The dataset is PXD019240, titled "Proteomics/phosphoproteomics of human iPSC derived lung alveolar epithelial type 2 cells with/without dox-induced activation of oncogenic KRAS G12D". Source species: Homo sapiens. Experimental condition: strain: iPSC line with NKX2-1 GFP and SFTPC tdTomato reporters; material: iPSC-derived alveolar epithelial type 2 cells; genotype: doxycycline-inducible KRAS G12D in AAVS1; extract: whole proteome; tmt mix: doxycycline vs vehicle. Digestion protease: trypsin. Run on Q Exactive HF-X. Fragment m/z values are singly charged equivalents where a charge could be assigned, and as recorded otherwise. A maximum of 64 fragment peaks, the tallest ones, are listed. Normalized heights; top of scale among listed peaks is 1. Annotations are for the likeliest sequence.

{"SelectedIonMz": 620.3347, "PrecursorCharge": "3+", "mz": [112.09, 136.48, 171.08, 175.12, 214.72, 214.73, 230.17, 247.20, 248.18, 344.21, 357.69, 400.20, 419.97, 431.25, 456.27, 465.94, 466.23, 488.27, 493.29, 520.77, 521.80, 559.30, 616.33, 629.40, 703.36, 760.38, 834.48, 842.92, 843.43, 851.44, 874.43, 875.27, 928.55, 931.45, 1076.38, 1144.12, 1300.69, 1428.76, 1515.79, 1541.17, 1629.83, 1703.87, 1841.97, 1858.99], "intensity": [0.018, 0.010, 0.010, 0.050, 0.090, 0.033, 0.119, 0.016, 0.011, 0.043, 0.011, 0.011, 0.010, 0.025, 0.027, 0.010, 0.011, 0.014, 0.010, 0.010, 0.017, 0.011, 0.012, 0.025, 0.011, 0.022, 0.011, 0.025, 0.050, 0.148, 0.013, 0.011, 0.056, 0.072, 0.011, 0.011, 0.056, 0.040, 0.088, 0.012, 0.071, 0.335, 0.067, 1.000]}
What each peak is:
112.09 Imm-R-NH3
175.12 y1
230.17 intact tag
344.21 b1
431.25 b2
456.27 y8-NH3^2+
488.27 b3
493.29 y9^2+
521.80 y10^2+
559.30 b4
616.33 b5
629.40 y4-NH3
703.36 b6
760.38 b7
874.43 b9
928.55 y8
931.45 b10
1300.69 y14
1428.76 y16
1515.79 y17
1858.99 prec
Rank 1: (+229.16)-NSGAGSGGGGPGGAGGK(+229.16)R
Estimated confidence: 99%
Alternatives: none found
Elemental formula: C69[13C]8H129N25[15N]2O26
Monoisotopic mass: 1857.9811 Da
Explained intensity: 64%
From protein: DDB1- and CUL4-associated factor 15 (DCAF15, Q66K64)
Species: Homo sapiens
Stretches of unproven order: P11-K17